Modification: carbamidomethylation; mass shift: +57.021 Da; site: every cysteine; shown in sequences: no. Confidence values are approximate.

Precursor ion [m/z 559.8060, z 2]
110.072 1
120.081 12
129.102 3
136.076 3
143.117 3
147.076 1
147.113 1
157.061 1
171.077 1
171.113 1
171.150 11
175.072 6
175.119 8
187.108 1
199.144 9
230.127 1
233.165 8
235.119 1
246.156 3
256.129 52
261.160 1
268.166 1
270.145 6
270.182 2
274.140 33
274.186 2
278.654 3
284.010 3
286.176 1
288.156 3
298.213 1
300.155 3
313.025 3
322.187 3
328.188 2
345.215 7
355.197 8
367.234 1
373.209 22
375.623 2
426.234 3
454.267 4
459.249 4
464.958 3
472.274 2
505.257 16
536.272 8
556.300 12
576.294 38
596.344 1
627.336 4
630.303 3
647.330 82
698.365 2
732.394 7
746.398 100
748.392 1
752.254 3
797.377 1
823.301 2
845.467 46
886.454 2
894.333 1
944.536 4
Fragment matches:
ion	m/z
y1 +R	175.12
y2 +A	246.16
y4 +MQ	505.26
y5 +A	576.29
y6 +A	647.33
y7 +V	746.40
y8 +V	845.47
y9 +V	944.54
b2 +SS	175.07
b3 +V	274.14
b4 +V	373.21
b5 +V	472.27
y6-NH3	630.30
b2-H2O	157.06
b3-H2O	256.13
b4-H2O	355.20
b5-H2O	454.27
b7-H2O	596.34
a2	147.08
a4	345.22
internal VA-CO	143.12
internal VA	171.11
internal VV-CO	171.15
internal SV	187.11
internal VV	199.14
internal SVV-H2O	268.17
internal VVA	270.18
internal SVV	286.18
internal VVV	298.21
Proposed peptide: SSVVVAAMQAR, 99%
PTMs: none
Molecular formula: C46H83N15O15S
Bonds covered: 8 of 10
Neutral mass: 1117.597 Da
Order not shown by the fragments: M8-Q9

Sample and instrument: Species: Homo sapiens. Fragment ions were generated by HCD.